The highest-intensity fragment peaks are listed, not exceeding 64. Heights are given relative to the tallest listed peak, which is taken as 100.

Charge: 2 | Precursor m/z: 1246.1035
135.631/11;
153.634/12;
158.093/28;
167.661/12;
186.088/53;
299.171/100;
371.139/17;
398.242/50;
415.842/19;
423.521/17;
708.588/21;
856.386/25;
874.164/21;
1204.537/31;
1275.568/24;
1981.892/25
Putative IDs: {"[+57.0215]-GALVLGYEGWLAGYQMNFETSK": "40%", "none of these": "60%"}
Observed mass: 2490.192 Da
Peak labels: 856.386: y7; 1204.537: y10; 1275.568: y11; 186.088: b2; 299.171: b3; 398.242: b4; 158.093: a2

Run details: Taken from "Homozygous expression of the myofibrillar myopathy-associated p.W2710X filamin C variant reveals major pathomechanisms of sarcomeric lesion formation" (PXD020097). The sample derives from Mus musculus. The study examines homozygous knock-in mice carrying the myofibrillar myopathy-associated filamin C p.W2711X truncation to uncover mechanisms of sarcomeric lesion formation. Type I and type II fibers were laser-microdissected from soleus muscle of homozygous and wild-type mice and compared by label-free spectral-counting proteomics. The sample: material: soleus muscle fiber sarcoplasm, laser-microdissected; extract: tryptic digest. Peptides were produced with trypsin as the protease. For these measurements the instrument was Q Exactive.